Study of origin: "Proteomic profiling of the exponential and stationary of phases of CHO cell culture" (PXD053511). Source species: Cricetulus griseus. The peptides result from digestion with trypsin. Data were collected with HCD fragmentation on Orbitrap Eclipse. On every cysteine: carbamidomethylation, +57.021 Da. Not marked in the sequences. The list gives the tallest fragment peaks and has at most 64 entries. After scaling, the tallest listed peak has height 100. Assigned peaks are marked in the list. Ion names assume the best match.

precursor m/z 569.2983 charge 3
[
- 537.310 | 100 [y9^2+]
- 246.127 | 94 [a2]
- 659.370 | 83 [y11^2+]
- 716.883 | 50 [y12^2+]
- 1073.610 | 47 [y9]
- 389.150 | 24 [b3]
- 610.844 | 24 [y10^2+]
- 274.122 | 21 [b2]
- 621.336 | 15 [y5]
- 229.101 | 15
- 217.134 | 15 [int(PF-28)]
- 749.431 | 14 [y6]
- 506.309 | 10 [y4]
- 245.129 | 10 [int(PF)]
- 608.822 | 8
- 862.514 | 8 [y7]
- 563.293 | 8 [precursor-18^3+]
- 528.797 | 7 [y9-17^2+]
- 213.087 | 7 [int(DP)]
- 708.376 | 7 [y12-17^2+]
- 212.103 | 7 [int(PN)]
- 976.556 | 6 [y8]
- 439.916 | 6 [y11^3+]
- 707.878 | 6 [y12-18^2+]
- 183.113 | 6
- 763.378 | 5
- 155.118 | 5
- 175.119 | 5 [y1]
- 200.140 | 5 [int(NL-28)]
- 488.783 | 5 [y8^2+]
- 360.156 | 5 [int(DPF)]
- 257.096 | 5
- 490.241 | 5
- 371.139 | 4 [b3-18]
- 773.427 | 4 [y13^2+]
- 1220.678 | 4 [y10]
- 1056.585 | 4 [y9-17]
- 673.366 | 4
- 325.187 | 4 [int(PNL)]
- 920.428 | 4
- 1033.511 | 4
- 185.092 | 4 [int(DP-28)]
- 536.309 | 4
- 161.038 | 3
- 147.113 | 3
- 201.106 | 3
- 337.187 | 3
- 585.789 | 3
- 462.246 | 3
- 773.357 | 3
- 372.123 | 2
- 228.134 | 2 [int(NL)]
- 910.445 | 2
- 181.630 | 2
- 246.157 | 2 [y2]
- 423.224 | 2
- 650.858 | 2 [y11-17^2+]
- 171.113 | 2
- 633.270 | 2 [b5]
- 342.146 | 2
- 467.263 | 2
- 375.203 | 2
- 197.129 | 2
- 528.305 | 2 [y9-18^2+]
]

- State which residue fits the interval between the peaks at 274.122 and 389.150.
  The difference is 115.028, which corresponds to aspartate (D), residue mass 115.027.

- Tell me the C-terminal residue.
  Arginine (R)

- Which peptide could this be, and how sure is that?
  CLDPFPNLKDFLAR
Probability correct: 99%